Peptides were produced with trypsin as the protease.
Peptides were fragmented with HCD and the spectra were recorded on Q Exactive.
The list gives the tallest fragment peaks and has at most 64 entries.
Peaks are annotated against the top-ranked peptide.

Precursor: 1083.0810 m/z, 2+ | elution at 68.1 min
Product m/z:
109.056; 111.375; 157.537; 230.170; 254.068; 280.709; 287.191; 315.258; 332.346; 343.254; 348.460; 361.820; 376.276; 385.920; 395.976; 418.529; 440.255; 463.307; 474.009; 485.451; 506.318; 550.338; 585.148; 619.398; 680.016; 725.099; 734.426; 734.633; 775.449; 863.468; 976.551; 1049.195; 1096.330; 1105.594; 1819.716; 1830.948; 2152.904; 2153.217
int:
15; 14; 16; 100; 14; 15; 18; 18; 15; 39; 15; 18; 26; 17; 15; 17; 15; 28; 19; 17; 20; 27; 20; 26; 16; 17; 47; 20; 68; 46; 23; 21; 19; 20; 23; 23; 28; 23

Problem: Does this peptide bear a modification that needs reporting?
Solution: Yes. Modification list: a TMT 6/10/11-plex tag on the N-terminus and a TMT 6/10/11-plex tag on K17.

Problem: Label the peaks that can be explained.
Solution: y(1) +K[TMT6plex] 376.276, y(2) +S 463.307, y(3) +S 550.338, y(6) +PGA 775.449, b(1) +[TMT6plex]-L 343.254, b(2) +Y 506.318, b(3) +L 619.398, b(4) +D 734.426, b(5) +E 863.468, b(6) +L 976.551, b(7) +E 1105.594, a(1) 315.258, tag ion 230.170

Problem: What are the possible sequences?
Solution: [TMT6plex]-LYLDELEGGGNPGASSK[TMT6plex] (prob. 99%)

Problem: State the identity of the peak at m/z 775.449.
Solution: The peak at m/z 775.449 is y(6): the last 6 residues (PGASSK), charge 1+.

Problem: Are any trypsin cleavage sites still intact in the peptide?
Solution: No missed cleavages.

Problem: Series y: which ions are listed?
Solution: y1, y2, y3 and y6.